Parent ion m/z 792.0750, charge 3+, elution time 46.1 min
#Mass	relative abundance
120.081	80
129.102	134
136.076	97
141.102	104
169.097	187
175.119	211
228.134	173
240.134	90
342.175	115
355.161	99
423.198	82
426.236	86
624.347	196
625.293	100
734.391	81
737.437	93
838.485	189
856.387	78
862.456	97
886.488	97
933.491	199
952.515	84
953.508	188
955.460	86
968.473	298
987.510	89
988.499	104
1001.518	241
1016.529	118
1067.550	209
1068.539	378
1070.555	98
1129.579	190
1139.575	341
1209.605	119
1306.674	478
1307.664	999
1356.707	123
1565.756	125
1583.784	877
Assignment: LPNTLSGGGGNVPAADN(deam)TLGTKYR, 90%
Elemental formula: C101H164N30O36 | Intensity explained: 55% | Cleavages seen: 10 of 23 | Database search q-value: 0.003 | Protein's organism: Candidatus Methylomirabilis | Precursor neutral mass: 2373.203 Da
Ion assignments:
imm Y	136.076
int. PA-CO	141.102
int. PA	169.097
y(1)	175.119
int. PAA	240.134
int. PAAD	355.161
b(4)	426.236
y(5)	624.347
y(6)	737.437
y(7)	838.485
y(8)	953.508
b(11)	968.473
b(12)	1067.550
y(9)	1068.539
y(10)	1139.575
b(15)	1306.674
y(12)	1307.664

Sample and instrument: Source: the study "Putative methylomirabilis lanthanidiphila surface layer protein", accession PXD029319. The analysed material came from Candidatus Methylomirabilis lanthanidiphila. The digestion used trypsin. The mass spectrometer used for acquisition was Q Exactive.